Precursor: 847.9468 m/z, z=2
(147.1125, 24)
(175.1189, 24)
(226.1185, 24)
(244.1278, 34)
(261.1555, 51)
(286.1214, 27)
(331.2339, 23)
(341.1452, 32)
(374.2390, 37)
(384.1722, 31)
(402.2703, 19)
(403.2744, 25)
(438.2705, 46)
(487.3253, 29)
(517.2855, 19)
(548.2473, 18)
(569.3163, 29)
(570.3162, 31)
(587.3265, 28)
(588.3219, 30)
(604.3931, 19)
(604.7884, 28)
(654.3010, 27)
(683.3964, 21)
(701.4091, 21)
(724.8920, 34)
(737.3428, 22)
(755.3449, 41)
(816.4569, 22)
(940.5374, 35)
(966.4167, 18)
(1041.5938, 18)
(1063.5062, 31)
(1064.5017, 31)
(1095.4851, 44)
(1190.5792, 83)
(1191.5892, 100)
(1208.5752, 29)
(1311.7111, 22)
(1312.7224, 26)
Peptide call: M(ox)VHGNVTPENIILNK
P(correct): 0.99
Runners-up: none
Calculated monoisotopic mass: 1693.8821 Da; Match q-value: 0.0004; Residues the ladder does not order: M1-V2, G4-V6, P8-N10
Assigned peaks: y1 (147.1125), y2-NH3 (244.1278), y2 (261.1555), internal PEN (341.1452), y3 (374.2390), b3 (384.1722), y4 (487.3253), b10++ (548.2473), b11++ (604.7884), b6 (654.3010), y13++ (724.8920), b7-H2O (737.3428), b7 (755.3449), y8 (940.5374), y9 (1041.5938), b10 (1095.4851), b11 (1208.5752), y12 (1311.7111), y12 iso1 (1312.7224)

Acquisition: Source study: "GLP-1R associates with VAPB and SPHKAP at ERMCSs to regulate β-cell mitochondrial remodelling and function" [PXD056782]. This one is from Rattus norvegicus. Experimental condition: material: beta cell line (insulinoma cells); extract: anti-FLAG co-immunoprecipitate, on-bead tryptic digest. The digesting enzyme was trypsin. Instrument used: Q Exactive. Fragmentation used: HCD.